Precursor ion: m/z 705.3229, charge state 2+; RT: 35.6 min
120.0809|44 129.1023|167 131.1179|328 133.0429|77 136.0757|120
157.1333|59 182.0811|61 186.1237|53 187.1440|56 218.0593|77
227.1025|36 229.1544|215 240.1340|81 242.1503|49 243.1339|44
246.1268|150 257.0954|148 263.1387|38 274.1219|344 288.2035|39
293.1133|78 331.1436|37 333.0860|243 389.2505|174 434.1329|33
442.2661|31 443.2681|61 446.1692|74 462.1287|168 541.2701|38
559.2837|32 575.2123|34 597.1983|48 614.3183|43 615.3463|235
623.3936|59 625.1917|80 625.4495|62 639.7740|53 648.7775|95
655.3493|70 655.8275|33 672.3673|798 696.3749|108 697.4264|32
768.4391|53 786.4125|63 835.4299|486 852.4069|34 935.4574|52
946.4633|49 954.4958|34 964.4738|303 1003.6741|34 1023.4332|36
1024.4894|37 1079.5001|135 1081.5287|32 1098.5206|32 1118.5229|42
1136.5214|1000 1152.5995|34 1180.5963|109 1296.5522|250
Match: IC[Carbamidomethyl]GDEYGPETRL
Est. probability: 99%
Modified residues: carbamidomethylation on C2 | Formula: C59H92N16O22S | Precursor mass error: +1.4 ppm | Share of listed intensity explained: 65% | Bonds covered: 10 of 11 | Protein: ATP-dependent RNA helicase A (DHX9, Q08211) | Residues: 611-622 | Species: Homo sapiens | Precursor neutral mass: 1408.631 Da | Stretches of unproven order: P8-E9
Explained peaks:
133.0429 → Imm-C(cam)
136.0757 → Imm-Y
218.0593 → int. C[Carbamidomethyl]G
227.1025 → int. PE
246.1268 → a2
274.1219 → b2
288.2035 → y2
293.1133 → int. EY
331.1436 → b3
333.0860 → int. C[Carbamidomethyl]GD
389.2505 → y3
446.1692 → b4
462.1287 → int. C[Carbamidomethyl]GDE
575.2123 → b5
615.3463 → y5
639.7740 → b11^2+
648.7775 → y11^2+
672.3673 → y6
835.4299 → y7
946.4633 → y8-H2O
964.4738 → y8
1079.5001 → y9
1136.5214 → y10
1296.5522 → y11

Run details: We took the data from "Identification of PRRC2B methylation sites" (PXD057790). The sample was obtained from Homo sapiens. Sample conditions: strain: HEK 293T; extract: chymotrypsin digest. Peptides were produced with chymotrypsin as the protease. Note that the data were acquired on Q Exactive with HCD fragmentation.